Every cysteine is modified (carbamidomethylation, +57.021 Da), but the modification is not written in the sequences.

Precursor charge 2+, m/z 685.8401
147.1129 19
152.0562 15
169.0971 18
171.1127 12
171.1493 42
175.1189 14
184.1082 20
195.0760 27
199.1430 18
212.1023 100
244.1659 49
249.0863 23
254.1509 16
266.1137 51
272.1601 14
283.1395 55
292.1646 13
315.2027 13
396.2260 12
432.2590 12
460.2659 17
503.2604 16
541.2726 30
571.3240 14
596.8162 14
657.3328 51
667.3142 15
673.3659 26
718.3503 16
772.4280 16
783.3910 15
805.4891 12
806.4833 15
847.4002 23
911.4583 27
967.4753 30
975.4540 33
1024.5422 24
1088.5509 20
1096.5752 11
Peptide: NPALQEM[Oxidation]AANAPK
Confidence: high, 99%
PTMs: oxidation on M7 | Calculated mass: 1369.6660 Da | Share of listed intensity explained: 54% | Protein: Histidine--tRNA ligase (hisS, Q1LLJ2) | Protein positions: 219-231
What each peak is: 212.1023 is b2; 283.1395 is b3; 266.1137 is b3-NH3; 244.1659 is y2; 975.4540 is y9; 911.4583 is y9-CH4SO; 195.0760 is b2-NH3; 1024.5422 is y10-CH4SO; 847.4002 is y8; 1088.5509 is y10; 184.1082 is a2; 147.1129 is y1; 169.0971 is internal-PA; 718.3503 is y7; 571.3240 is y6; 315.2027 is y3; 396.2260 is b4

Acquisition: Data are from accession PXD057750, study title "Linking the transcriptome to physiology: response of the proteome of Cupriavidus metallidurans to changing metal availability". The biological source of the sample is Cupriavidus metallidurans CH34. Recorded for this sample: medium: Tris-buffered mineral salt medium with sodium gluconate. The proteins had been digested by trypsin. Instrument: Orbitrap Exploris 480; fragmentation: HCD.